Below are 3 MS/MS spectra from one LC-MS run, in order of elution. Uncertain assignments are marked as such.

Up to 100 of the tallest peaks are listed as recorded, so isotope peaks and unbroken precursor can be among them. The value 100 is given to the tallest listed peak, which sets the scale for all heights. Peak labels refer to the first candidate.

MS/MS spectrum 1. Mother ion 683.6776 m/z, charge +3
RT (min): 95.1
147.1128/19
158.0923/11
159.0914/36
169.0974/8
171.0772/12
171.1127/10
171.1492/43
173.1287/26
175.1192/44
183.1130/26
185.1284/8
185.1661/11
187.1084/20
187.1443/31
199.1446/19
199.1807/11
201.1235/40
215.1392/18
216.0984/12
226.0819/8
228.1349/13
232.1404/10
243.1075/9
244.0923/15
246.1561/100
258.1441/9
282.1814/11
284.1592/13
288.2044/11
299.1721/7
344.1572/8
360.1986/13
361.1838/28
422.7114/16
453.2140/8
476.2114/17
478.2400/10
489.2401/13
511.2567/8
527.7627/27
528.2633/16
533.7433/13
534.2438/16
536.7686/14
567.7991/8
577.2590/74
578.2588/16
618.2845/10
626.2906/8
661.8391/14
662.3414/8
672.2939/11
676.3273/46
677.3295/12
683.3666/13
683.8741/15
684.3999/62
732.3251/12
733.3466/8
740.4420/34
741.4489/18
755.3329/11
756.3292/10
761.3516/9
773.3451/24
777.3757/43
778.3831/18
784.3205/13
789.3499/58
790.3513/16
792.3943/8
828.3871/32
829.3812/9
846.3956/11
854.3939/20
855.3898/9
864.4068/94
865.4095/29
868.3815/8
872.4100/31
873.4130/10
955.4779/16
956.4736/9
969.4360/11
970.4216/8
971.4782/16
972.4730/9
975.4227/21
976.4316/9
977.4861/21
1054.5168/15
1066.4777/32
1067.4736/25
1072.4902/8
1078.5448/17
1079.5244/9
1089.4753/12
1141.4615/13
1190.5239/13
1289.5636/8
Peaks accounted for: y1 175.1192 | y2 246.1561 | y3 361.1838 | y4 476.2114 | y5 577.2590 | y6 676.3273 | y7 777.3757 | y8 864.4068 | y9 977.4861 | y10 1078.5448 | b3 243.1075 | b6 672.2939 | b7 773.3451 | b8 872.4100 | b9 971.4782 | b10^2+ 536.7686 | y1-17 158.0923 | y3-17 344.1572 | y8-18 846.3956 | b3-17 226.0819 | b7-18 755.3329 | b8-18 854.3939 | b10-18 1054.5168 | b10-18^2+ 527.7627 | int VV-28 171.1492 | int TV-28 173.1287 | int TV-18 183.1130 | int TL-28 187.1443 | int VV 199.1446 | int TV 201.1235 | int TL 215.1392 | int NE-28 216.0984 | int NE 244.0923 | b10-18^2+ isotope 528.2633 | y5 isotope 578.2588 | y6 isotope 677.3295 | b7-18 isotope 756.3292 | y7 isotope 778.3831 | b8-18 isotope 855.3898 | y8 isotope 865.4095 | b8 isotope 873.4130 | b9 isotope 972.4730
Putative IDs:
  AGNENK[+58.0055]TVVTLSTVTDDAR [0.70]

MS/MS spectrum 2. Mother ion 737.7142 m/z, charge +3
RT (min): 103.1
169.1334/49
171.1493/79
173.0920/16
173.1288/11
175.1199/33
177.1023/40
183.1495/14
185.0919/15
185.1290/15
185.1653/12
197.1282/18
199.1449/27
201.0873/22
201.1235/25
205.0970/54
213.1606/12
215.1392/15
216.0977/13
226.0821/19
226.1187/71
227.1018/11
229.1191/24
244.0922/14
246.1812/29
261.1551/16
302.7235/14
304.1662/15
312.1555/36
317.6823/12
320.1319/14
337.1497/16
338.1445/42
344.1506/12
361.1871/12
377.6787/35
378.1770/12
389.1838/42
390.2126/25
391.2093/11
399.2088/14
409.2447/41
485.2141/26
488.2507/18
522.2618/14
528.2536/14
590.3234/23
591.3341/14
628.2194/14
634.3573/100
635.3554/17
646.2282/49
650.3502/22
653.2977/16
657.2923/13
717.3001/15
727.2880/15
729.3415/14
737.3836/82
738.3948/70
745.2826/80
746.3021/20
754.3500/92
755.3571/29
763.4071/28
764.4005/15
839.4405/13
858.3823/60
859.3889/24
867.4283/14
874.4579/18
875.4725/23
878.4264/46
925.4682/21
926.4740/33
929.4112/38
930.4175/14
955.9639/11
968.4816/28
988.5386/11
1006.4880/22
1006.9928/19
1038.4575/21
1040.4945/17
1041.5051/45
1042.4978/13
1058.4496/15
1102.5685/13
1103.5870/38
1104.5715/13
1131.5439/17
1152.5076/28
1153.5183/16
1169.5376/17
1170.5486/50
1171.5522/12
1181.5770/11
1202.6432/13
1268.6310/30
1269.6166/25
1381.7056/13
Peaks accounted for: y1 175.1199 | y3 399.2088 | y4 528.2536 | y5 657.2923 | y6 754.3500 | y6^2+ 377.6787 | y7 867.4283 | y10 1181.5770 | y11 1268.6310 | y12 1381.7056 | y17^2+ 955.9639 | y18^2+ 1006.4880 | b2 199.1449 | a2 171.1493 | y6^2+ isotope 378.1770 | y6 isotope 755.3571 | y18^2+ isotope 1006.9928
Putative IDs:
  VVTTFGSHLSSLNLPEEHSR isolated at M+1 [0.99]
Monoisotopic mass: 2209.1127 Da; Intensity explained: 18%; Bond coverage: 11 of 19; Taxon: Caenorhabditis elegans

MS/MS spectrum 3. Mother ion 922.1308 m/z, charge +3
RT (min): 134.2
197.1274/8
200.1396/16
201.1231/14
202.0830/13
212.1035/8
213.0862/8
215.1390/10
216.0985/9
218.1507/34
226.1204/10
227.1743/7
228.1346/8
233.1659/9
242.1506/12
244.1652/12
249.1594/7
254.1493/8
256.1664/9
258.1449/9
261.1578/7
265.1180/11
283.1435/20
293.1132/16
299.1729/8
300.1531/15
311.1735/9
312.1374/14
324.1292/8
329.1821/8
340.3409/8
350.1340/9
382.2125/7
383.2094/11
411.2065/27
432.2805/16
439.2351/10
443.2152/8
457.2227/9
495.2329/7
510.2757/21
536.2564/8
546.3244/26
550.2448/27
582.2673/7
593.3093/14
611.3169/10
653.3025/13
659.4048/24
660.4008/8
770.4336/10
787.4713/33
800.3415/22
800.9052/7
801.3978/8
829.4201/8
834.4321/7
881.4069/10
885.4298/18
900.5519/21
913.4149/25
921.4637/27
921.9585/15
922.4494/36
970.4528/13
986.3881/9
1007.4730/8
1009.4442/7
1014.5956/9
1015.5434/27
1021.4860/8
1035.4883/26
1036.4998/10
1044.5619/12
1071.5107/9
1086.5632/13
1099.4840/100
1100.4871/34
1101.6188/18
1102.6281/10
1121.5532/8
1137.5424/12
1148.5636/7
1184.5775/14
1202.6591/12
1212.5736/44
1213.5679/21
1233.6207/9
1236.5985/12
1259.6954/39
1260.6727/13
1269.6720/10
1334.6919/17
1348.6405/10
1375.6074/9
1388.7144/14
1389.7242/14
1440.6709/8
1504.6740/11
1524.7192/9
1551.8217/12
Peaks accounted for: y2 218.1507 | y4 432.2805 | y5 546.3244 | y6 659.4048 | y7 787.4713 | y8 900.5519 | y9 1014.5956 | y10 1101.6188 | y11 1202.6591 | y12 1259.6954 | y13 1388.7144 | y14 1551.8217 | b4 582.2673 | b5 653.3025 | b6 800.3415 | b7 913.4149 | b7^2+ 457.2227 | b8 970.4528 | b9 1099.4840 | b9^2+ 550.2448 | b10 1212.5736 | b12 1504.6740 | y2-18 200.1396 | y2-17 201.1231 | y7-17 770.4336 | b9-64 1035.4883 | b12-64 1440.6709 | a2 283.1435 | a7 885.4298 | a10 1184.5775 | int TI-18 197.1274 | int SN 202.0830 | int TI 215.1390 | int NT 216.0985 | int NI 228.1346 | int IQ 242.1506 | int YE-28 265.1180 | int YE 293.1132 | int IGE 300.1531 | int LNT-18 311.1735 | int LNT 329.1821 | int YEG 350.1340 | b9-64 isotope 1036.4998 | b9 isotope 1100.4871 | y10 isotope 1102.6281 | b10 isotope 1213.5679 | y13 isotope 1389.7242
Putative IDs:
  FYRDAM[+15.9949]IGEIYEGTSNIQLNTIAK isolated at M+1 [0.99]
Monoisotopic mass: 2762.3585 Da; Intensity explained: 60%; Bond coverage: 18 of 23; Taxon: Caenorhabditis elegans

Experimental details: Species listed for the study: Caenorhabditis elegans and Homo sapiens. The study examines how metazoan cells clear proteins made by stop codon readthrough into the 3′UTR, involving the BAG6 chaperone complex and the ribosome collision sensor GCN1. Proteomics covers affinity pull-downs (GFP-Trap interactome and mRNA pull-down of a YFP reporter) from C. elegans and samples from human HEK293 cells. The digesting enzyme was trypsin. Fragment spectra were generated by HCD and measured on Q Exactive HF.